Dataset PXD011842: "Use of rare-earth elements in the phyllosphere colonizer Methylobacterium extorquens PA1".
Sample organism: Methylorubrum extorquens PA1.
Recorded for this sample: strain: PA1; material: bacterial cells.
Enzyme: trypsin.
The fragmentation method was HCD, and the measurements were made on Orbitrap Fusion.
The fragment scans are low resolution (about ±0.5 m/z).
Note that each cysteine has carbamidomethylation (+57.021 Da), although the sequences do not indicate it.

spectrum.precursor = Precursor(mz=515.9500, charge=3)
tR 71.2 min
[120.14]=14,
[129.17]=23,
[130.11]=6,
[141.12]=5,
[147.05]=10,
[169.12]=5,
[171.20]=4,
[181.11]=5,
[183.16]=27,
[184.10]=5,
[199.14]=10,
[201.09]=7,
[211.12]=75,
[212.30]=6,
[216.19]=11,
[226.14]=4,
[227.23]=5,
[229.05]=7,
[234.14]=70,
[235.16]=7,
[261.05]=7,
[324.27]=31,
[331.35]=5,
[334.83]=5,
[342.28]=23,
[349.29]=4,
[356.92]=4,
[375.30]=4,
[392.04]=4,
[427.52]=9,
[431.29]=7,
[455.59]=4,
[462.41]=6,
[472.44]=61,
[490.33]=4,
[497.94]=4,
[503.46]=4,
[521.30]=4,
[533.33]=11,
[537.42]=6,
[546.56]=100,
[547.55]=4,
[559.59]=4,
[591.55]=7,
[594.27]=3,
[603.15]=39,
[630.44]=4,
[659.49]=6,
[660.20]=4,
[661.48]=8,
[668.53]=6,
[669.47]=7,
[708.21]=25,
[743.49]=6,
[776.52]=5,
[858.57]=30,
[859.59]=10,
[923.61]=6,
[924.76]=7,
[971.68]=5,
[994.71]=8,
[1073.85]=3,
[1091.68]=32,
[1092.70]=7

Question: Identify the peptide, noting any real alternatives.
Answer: MPLIPAFDKAIDSK
Posterior probability: 0.99
Also possible: none in contention

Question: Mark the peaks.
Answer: 546.56 = y10(2+); 211.12 = b2-18; 234.14 = y2; 472.44 = y13(3+); 603.15 = y11(2+); 1091.68 = y10; 324.27 = b3-18; 708.21 = y13(2+); 129.17 = y1-18; 342.28 = b3; 120.14 = imm F; 533.33 = y5; 216.19 = y2-18; 147.05 = y1; 661.48 = y6; 994.71 = y9; 1092.70 = y10 isotope; 201.09 = a2; 659.49 = y12(2+); 923.61 = y8; 776.52 = y7; 497.94 = y9(2+); 349.29 = y3

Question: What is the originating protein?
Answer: Probable cytosol aminopeptidase (pepA, A9VXD6), residues 414 to 427.